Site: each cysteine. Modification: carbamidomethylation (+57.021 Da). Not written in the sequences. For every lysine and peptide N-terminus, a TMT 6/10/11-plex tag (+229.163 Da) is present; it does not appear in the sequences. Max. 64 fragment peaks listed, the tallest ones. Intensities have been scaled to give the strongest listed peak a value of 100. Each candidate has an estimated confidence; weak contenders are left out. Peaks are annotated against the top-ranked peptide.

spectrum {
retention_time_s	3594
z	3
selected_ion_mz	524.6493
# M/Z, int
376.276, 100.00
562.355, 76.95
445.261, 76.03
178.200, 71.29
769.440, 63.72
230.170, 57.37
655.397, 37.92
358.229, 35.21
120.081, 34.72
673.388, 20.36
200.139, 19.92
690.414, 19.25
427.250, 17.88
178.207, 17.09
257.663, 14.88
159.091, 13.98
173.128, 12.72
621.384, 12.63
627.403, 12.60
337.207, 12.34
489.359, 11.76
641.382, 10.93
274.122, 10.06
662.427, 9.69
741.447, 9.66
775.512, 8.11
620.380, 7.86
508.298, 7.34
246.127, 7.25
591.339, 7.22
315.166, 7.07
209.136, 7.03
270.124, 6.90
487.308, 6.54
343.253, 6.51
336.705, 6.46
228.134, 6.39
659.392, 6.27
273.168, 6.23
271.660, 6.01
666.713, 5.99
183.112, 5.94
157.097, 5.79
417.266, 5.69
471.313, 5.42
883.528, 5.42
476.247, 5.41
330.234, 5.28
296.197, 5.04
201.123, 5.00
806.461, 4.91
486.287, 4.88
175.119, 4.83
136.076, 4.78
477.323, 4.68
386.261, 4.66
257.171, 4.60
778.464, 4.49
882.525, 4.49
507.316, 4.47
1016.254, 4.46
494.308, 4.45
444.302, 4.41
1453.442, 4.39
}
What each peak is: 159.091 is immonium W, 200.139 is int IN-CO, 228.134 is int IN, 230.170 is tag ion, 273.168 is y2-NH3++, 330.234 is a1, 358.229 is b1, 376.276 is y1, 417.266 is a2, 427.250 is b2-H2O, 445.261 is b2, 562.355 is y2, 627.403 is a4, 655.397 is b4, 673.388 is y3-NH3, 690.414 is y3, 741.447 is a5, 769.440 is b5, 882.525 is b6
Interpretation: QSPINIQWK [very strong]
Mods: only the fixed ones
Formula: C67[13C]8H120N16[15N]2O18
Monoisotopic mass: 1570.9237 Da
Precursor error: +1.5 ppm
Bonds covered: 7 of 8
Protein: Carbonic anhydrase 5A, mitochondrial (Ca5a, P23589)
Location: 58-66
Species: Mus musculus
Precursor neutral mass: 1570.926 Da

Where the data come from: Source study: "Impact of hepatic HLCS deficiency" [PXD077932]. The sample under study is from Mus musculus. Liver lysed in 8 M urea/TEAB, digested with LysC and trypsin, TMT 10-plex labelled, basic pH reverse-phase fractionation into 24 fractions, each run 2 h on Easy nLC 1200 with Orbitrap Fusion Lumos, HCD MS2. Sample details: run type: fraction series; material: liver; genotype: Hlcs floxed; time: 24 h fasted; tmt mix: eGFP-injected control and iCre-injected Hlcs liver knockout; fraction: 11. The digesting enzyme was trypsin. For these measurements the instrument was Orbitrap Fusion Lumos and fragmentation was done by HCD.